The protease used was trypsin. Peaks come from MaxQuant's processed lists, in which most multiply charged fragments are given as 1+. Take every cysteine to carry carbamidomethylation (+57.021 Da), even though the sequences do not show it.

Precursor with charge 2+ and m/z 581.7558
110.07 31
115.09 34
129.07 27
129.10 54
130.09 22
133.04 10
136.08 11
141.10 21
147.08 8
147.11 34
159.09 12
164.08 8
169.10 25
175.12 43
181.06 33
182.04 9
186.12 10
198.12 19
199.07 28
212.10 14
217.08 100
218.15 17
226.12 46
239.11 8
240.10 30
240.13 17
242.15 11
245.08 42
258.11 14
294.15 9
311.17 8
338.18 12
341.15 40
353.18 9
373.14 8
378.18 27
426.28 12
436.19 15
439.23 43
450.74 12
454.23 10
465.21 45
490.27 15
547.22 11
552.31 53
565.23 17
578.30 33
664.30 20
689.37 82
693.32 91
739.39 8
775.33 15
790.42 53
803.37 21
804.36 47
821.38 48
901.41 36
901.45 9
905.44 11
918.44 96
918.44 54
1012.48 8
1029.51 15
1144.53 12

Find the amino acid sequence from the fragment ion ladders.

The neutral mass of the precursor (m/z 581.7558, 2+) is 1161.497 Da.

The y ions, taken from the C-terminus, build up from water plus a proton (19.018):
y1 147.11: +128.09 = K
y2 218.15: +71.04 = A
y3 378.18: +160.03 = C(+57.02)
y4 465.21: +87.03 = S
y5 578.30: +113.09 = L/I
y6 693.32: +115.02 = D
y7 821.38: +128.06 = Q
y8 918.44: +97.06 = P
From the final y ion to the full peptide (MH+): 244.06 = a gap that may be D + E (this step gives no order)

What the steps support is [gap 244.06]PQDLSCAK; they leave the rest open. L stands for leucine or isoleucine, which have the same mass.

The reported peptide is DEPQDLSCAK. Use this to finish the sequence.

244.06 = DE (calculated 244.070)
Peptide mass: 1161.497 Da (calculated).

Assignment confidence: 99%
Assigned peaks:
ion	m/z
y1	147.11
y2	218.15
y3	378.18
y4	465.21
y5	578.30
y6	693.32
y7	821.38
y8	918.44
b2	245.08
y1-H2O	129.10
y1-NH3	130.09
y7-H2O	803.37
y7-NH3	804.36
y8-NH3	901.41
a2	217.08
int. PQD	341.15
int. PQDL	454.23
Imm-C(cam)	133.04